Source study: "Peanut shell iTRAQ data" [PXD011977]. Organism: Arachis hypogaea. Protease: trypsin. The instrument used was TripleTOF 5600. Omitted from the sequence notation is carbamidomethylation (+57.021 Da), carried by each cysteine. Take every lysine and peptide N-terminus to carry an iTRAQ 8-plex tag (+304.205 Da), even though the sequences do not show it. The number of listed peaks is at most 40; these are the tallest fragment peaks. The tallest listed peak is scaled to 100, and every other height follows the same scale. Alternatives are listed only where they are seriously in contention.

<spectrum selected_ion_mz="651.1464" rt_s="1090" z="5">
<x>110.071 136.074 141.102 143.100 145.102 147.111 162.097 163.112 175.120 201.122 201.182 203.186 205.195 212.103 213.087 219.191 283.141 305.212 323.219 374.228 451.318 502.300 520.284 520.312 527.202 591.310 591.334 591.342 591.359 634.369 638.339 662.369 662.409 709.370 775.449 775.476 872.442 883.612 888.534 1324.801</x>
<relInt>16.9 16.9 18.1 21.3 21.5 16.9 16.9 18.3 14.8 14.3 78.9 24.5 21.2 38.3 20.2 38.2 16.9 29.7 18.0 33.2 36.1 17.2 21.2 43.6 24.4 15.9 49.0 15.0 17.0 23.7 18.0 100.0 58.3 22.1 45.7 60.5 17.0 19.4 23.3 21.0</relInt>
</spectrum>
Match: SQAALIQDDGVPNAEDPDIDKK
Assignment confidence: very likely
Calculated mass: 3250.7449 Da; Precursor error: -15.1 ppm; Share of listed intensity explained: 35%; Bonds covered: 8 of 21; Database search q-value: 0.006; Precursor neutral mass: 3250.696 Da; Stretches of unproven order: S1-Q2, Q7-D16, P17-D20
Fragment assignments: b4 662.37, y6^2 662.41, b5 775.45, b2 520.31, y1 451.32, whole tag 305.21, b6 888.53, y2 883.61, b2-H2O 502.30, int. PNA 283.14, b3 591.34